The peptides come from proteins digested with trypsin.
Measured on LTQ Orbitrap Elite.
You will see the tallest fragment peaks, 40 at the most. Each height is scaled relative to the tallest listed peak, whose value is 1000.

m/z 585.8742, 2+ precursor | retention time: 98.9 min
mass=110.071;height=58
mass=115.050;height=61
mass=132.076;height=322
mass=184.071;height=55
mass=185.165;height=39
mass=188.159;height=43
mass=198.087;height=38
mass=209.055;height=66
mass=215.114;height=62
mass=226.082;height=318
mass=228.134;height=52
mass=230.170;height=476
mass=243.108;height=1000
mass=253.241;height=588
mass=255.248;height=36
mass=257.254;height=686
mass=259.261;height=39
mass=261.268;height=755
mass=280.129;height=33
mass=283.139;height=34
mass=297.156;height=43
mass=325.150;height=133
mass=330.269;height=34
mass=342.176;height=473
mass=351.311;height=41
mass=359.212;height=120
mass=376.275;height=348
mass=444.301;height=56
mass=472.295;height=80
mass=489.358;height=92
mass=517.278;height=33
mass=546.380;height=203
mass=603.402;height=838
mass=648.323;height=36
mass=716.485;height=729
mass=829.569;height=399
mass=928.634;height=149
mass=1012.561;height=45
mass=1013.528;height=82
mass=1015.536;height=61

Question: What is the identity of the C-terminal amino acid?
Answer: It is lysine (K).

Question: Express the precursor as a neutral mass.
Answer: The expression (m/z − 1.00728) × 2 evaluates to 1169.734 Da.

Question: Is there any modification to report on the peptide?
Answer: The answer is yes: a TMT 6/10/11-plex tag on K9.

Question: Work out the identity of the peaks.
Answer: GG internal at 115.050; a2 at 215.114; b2-NH3 at 226.082; QV internal at 228.134; intact tag at 230.170; b2 at 243.108; b3-NH3 at 325.150; b3 at 342.176; y1 at 376.275; y2 at 489.358; y3 at 546.380; y4 at 603.402; y5 at 716.485; y6 at 829.569; y7 at 928.634

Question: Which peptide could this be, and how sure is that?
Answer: NQVILGGIK[TMT6plex]
Reliability: 0.99

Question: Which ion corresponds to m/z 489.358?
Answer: m/z: 489.358 | Ion: y2 | Description: the last 2 residues (IK), charge 1+